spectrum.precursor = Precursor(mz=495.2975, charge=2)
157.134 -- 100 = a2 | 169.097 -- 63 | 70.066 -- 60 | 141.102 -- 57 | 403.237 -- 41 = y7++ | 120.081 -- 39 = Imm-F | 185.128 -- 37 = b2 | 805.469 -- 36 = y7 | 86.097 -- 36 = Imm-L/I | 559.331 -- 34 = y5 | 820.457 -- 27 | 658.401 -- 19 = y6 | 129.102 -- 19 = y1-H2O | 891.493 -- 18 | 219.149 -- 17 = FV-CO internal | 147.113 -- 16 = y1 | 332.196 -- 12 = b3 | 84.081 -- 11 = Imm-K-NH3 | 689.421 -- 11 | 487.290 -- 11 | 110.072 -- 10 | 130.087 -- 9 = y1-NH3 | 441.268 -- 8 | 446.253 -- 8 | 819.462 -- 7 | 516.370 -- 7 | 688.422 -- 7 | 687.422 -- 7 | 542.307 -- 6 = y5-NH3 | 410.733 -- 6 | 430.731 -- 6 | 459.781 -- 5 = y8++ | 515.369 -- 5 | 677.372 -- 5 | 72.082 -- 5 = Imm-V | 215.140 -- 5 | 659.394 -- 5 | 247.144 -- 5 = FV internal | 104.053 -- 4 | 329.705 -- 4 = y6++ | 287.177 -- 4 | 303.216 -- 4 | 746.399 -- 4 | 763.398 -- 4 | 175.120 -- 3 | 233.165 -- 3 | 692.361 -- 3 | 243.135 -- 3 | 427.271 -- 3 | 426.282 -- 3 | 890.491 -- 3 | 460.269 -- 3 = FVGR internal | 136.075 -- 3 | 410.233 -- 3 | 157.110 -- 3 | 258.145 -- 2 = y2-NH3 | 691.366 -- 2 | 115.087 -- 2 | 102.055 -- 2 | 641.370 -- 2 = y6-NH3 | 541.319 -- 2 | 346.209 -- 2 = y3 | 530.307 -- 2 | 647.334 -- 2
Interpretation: AIFVGRAQK (very strong)
Modified residues: none
Molecular formula: C45H76N14O11
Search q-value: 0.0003
Organism: Mus musculus
Neutral mass: 988.580 Da

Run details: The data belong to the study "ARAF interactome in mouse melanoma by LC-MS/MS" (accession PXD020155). Sample from Mus musculus. Protein digestion was performed with trypsin. Which instrument and fragmentation? Q Exactive HF-X and HCD.